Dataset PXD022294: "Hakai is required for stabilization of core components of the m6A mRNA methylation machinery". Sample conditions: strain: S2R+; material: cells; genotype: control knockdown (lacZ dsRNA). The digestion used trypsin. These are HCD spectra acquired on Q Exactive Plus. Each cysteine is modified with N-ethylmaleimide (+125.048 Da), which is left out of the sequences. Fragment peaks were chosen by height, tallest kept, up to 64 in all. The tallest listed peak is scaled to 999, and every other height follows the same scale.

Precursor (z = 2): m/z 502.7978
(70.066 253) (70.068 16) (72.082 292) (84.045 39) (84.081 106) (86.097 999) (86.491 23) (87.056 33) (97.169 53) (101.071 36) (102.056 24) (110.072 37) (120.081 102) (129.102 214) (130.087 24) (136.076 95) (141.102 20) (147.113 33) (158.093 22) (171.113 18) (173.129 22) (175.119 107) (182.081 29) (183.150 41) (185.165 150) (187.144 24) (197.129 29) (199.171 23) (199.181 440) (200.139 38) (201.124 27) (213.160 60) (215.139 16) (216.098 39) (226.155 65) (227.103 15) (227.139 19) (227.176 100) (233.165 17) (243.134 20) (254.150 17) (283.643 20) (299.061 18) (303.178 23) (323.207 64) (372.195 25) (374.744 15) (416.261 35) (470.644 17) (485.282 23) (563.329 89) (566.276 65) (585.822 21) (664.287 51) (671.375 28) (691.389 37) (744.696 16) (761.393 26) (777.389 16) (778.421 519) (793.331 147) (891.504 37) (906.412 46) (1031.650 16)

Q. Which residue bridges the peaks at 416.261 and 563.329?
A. Between the peaks lies a gap of 147.068, matching phenylalanine (F), for which the residue mass is 147.068.

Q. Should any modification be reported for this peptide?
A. No reportable modification.

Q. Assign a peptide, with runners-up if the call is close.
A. LISQFLQR
Estimated confidence: 0.99

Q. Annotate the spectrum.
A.
- 175.119: y1
- 303.178: y2
- 416.261: y3
- 563.329: y4
- 691.389: y5
- 778.421: y6
- 891.504: y7
- 227.176: b2
- 158.093: y1-NH3
- 761.393: y6-NH3
- 199.181: a2
- 173.129: internal IS-CO
- 201.124: internal IS
- 216.098: internal SQ
- 84.045: imm. Q-NH3
- 86.097: imm. L/I
- 101.071: imm. Q
- 120.081: imm. F

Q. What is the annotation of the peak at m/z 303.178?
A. The identity of the m/z 303.178 peak is y2: the last 2 residues (QR), charge 1+.